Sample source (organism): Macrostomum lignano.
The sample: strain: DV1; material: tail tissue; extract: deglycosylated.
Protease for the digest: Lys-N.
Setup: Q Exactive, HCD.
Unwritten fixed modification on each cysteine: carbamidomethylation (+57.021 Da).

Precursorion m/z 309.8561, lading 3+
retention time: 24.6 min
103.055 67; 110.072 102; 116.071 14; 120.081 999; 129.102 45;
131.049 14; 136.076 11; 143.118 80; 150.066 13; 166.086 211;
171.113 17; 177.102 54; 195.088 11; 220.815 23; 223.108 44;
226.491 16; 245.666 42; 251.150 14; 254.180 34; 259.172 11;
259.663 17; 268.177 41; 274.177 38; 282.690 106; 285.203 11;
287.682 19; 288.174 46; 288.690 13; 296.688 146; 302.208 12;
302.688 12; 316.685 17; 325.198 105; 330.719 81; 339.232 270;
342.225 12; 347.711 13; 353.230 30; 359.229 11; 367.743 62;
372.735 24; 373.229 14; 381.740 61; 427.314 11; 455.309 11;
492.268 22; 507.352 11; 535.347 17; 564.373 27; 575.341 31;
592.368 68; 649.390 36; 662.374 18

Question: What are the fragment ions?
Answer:
y1	166.086
y2	223.108
b2	285.203
b4	535.347
b4^2+	268.177
b5	592.368
b5^2+	296.688
b6^2+	353.230
b7^2+	381.740
b4-18^2+	259.172
b4-17^2+	259.663
b5-17	575.341
b5-18^2+	287.682
b5-17^2+	288.174
b7-18^2+	372.735
b7-17^2+	373.229
a4	507.352
a5	564.373
int(GI-28)	143.118
int(GI)	171.113
int(HG)	195.088
int(IH)	251.150
imm H	110.072
imm F	120.081

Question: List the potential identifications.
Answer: KRIHGIGF
Probability: 99%

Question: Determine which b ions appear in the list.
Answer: b2, b4, b5, b6 and b7.

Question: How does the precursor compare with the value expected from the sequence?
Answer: Using the theoretical m/z of 309.8556, one obtains an error of +1.6 ppm.